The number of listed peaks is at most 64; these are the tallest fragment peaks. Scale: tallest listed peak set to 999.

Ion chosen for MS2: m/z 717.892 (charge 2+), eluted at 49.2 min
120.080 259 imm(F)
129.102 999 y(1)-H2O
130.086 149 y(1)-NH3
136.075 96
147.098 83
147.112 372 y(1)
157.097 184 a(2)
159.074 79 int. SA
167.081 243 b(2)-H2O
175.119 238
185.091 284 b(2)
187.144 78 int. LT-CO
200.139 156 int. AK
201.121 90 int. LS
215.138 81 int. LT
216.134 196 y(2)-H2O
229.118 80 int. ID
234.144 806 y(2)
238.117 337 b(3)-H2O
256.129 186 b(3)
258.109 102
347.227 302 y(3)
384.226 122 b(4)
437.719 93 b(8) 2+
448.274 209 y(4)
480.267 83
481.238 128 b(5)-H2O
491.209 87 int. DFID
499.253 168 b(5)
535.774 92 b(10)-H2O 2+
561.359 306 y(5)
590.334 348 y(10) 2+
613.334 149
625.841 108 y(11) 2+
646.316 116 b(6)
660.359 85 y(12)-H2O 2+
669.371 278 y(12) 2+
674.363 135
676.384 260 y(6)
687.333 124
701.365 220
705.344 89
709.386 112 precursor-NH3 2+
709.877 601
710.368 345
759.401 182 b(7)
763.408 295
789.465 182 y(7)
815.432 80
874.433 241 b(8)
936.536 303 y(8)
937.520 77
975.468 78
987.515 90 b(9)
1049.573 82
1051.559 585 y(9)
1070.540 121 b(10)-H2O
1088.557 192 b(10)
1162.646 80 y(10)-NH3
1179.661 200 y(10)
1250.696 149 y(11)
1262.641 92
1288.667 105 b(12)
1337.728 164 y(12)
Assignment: PSAKDFIDLTLSK
Reliability: confident
PTMs: none
Molecular formula: C65H107N15O21
Protein: GTP-binding protein 4 (GTPBP4, Q9BZE4)
Residues: 13-25
Organism: Homo sapiens
Precursor neutral mass: 1433.769 Da
Termini: one end was not made by the enzyme
Order taken from the database: none

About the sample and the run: This sample is of Homo sapiens origin. The sample: strain: A549; material: cell lysate immunoprecipitate; extract: anti-FLAG immunoprecipitation. The peptides come from proteins digested with trypsin. These are HCD spectra acquired on Orbitrap Exploris 480.